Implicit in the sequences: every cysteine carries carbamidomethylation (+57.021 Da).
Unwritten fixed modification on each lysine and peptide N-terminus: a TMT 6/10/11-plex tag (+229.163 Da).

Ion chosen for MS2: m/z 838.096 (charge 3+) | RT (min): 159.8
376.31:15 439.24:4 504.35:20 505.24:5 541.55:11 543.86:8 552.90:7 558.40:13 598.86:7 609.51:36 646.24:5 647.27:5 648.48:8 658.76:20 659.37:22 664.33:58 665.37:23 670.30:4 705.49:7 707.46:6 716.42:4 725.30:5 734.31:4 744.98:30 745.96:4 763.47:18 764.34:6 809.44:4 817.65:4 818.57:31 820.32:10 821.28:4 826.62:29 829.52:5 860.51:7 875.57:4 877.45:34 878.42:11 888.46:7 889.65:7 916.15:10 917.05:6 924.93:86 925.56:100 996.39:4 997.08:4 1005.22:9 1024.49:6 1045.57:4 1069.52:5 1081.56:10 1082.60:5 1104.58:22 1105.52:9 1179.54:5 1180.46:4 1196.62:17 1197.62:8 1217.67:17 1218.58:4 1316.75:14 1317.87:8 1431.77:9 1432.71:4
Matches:
* QTVTGGDSEIVDGFNVCQK [99%]
Matched intensity: 74%; Cleavages seen: 13 of 18; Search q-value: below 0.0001
What each peak is: 376.31 is y_1+ | 439.24 is y_5++ | 504.35 is y_2+ | 505.24 is y_2+ 13C | 541.55 is y_7++ | 543.86 is b_9-H2O++ | 552.90 is b_9++ | 558.40 is b_3+ | 598.86 is y_8++ | 609.51 is b_10++ | 648.48 is y_9++ | 658.76 is b_11++ | 659.37 is b_4+ | 664.33 is y_3+ | 665.37 is y_3+ 13C | 707.46 is b_12-H2O++ | 744.98 is b_13++ | 763.47 is y_4+ | 764.34 is y_4+ 13C | 809.44 is b_14-H2O++ | 818.57 is b_14++ | 875.57 is b_15++ | 877.45 is y_5+ | 878.42 is y_5+ 13C | 888.46 is b_7+ | 916.15 is b_16-H2O++ | 924.93 is b_16++ | 1005.22 is b_17++ | 1024.49 is y_6+ | 1081.56 is y_7+ | 1082.60 is y_7+ 13C | 1104.58 is b_9+ | 1105.52 is b_9+ 13C | 1179.54 is y_8-NH3+ | 1180.46 is y_8-NH3+ 13C | 1196.62 is y_8+ | 1197.62 is y_8+ 13C | 1217.67 is b_10+ | 1218.58 is b_10+ 13C | 1316.75 is b_11+ | 1317.87 is b_11+ 13C | 1431.77 is b_12+ | 1432.71 is b_12+ 13C

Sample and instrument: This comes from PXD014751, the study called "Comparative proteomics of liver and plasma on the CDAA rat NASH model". Organism(s): Rattus norvegicus. Conditions of this sample: strain: Han Wistar (RjHan:WI); time: 12 weeks on diet; diet: CDAA and CSAA animals mixed in one TMT plex. Protein digestion was performed with trypsin. Spectra were acquired by CID fragmentation; the instrument was Orbitrap Fusion Lumos. Fragments were measured at unit resolution, so match them within 0.5 m/z.